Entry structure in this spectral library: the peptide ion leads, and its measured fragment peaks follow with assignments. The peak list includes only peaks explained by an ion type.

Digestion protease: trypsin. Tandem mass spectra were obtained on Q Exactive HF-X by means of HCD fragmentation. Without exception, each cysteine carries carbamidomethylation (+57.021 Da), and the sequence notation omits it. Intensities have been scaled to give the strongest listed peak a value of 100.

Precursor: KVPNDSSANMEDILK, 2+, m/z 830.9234
129.10 / 54% y1-H2O
130.09 / 6% y1-NH3
147.11 / 17% y1
228.17 / 9% b2
260.20 / 18% y2
327.13 / 12% int. PND
373.29 / 6% y3
414.17 / 4% int. PNDS
488.32 / 5% y4
708.34 / 5% y13-H2O²⁺
708.83 / 7% y13-NH3²⁺
717.34 / 100% y13²⁺
748.40 / 4% y6
766.88 / 7% y14²⁺
822.42 / 4% precursor-NH3²⁺
862.45 / 5% y7
933.48 / 6% y8
1020.51 / 6% y9
1107.55 / 8% y10
1222.58 / 8% y11
1336.62 / 5% y12
1401.66 / 4% b13
1433.67 / 24% y13
Posterior probability: 99%

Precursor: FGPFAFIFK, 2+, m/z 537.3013
120.08 / 100% imm. F
127.09 / 9% int. GP-CO
129.10 / 12% y1-H2O
130.09 / 8% y1-NH3
147.12 / 17% y1
155.08 / 8% int. GP
177.10 / 14% a2
205.10 / 12% b2
217.14 / 26% int. PF-CO
219.12 / 3% int. FA
245.13 / 10% int. PF
276.17 / 3% y2-H2O
294.18 / 18% y2
302.15 / 5% b3
316.17 / 5% int. PFA
332.20 / 6% int. AFI
366.19 / 6% int. FAF
407.27 / 7% y3
435.26 / 70% y7²⁺
463.24 / 10% int. PFAF
479.27 / 4% int. FAFI
520.26 / 6% b5
554.34 / 11% y4
576.33 / 7% int. PFAFI
625.38 / 34% y5
772.45 / 35% y6
869.50 / 15% y7
926.52 / 20% y8
Posterior probability: 99%